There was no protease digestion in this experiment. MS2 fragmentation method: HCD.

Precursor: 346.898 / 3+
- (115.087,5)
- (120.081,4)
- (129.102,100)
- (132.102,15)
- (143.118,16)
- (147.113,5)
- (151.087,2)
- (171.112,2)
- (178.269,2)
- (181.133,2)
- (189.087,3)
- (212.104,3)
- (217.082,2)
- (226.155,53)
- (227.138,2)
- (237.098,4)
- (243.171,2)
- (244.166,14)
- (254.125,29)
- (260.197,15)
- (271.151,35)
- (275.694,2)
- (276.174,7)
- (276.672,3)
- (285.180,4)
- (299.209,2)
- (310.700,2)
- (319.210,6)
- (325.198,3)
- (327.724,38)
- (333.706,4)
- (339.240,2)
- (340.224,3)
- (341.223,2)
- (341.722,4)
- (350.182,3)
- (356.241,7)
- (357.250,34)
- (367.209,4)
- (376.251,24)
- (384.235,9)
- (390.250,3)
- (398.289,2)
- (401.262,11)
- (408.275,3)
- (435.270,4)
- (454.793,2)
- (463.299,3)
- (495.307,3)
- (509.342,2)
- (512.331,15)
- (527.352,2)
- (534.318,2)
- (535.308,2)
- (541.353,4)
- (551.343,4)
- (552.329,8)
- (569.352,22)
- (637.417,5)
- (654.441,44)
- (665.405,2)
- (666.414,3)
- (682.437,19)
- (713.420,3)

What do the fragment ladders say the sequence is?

The precursor's neutral mass is 1037.672 Da, given m/z 346.898 and charge 3+.

Here is the y series, read from the C-terminus and starting from water plus a proton (19.018):
y1 132.102: +113.084 = L/I
y2 260.197: +128.095 = K
y3 357.250: +97.053 = P
y5 527.352: +170.102 = a gap consistent with A + V, or G + L/I
Last y ion to whole peptide (MH+): 511.33 = an unread stretch

b series (read from the N-terminus; start 1.007, a proton):
b2 271.151: +270.144 = a gap consistent with N + R
b3 384.235: +113.084 = L/I
b4 512.331: +128.096 = K
b5 569.352: +57.021 = G
b6 682.437: +113.085 = L/I
The last b ion falls 338.23 short of MH+ minus water, which corresponds to an unread stretch

That gives [270.144 Da]LKGLPKL; these steps do not settle the rest. Read L as L or I.

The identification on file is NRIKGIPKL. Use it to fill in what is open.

- NR: calculated 270.144, observed 270.144
Whole peptide: calculated 1037.671 Da, measured 1037.672.

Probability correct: 99%
Peaks accounted for: 226.155 internal-PK, 654.441 a6+, 271.151 b2+, 357.250 y3+, 254.125 b2-NH3+, 569.352 b5+, 682.437 b6+, 143.118 internal-GI-CO, 260.197 y2+, 132.102 y1+, 512.331 b4+, 384.235 b3+, 552.329 b5-NH3+, 276.174 b5-H2O++, 356.241 a3+, 551.343 b5-H2O+, 285.180 b5++, 341.722 b6++, 367.209 b3-NH3+, 390.250 b7++, 495.307 b4-NH3+, 340.224 y3-NH3+, 398.289 internal-RIK, 243.171 y2-NH3+, 527.352 y5+, 665.405 b6-NH3+, 299.209 internal-IKG, 171.112 internal-GI, 339.240 y3-H2O+, 341.223 p-NH3+++